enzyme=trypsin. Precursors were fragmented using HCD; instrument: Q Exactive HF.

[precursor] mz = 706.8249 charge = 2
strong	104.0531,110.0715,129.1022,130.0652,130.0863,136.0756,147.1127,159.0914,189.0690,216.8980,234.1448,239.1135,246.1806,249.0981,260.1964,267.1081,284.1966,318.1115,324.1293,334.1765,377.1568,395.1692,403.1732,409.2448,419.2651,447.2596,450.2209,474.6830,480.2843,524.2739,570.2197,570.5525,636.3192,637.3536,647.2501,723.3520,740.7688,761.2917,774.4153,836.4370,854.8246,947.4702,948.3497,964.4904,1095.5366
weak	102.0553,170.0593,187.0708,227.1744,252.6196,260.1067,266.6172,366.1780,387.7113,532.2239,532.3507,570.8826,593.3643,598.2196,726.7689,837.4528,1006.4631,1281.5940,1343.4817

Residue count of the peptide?
Number of residues: 13.

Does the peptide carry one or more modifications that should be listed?
None.

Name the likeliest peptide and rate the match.
MGEMQLSSVTDSK
Match probability: 0.99

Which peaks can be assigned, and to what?
102.0553 immonium E; 104.0531 immonium M; 129.1022 y1-H2O; 130.0863 y1-NH3; 147.1127 y1; 189.0690 b2; 234.1448 y2; 318.1115 b3; 450.2209 y4; 636.3192 y6; 723.3520 y7; 836.4370 y8; 947.4702 y9-NH3; 964.4904 y9; 1095.5366 y10; 1281.5940 y12

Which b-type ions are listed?
b2 and b3.

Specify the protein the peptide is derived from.
Rho guanine nucleotide exchange factor TIAM1 (Tiam1, Q60610), residues 583 to 595.

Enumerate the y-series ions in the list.
y1, y2, y4, y6, y7, y8, y9, y10 and y12.

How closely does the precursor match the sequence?
A theoretical m/z of 706.8234 puts the error at +2.1 ppm.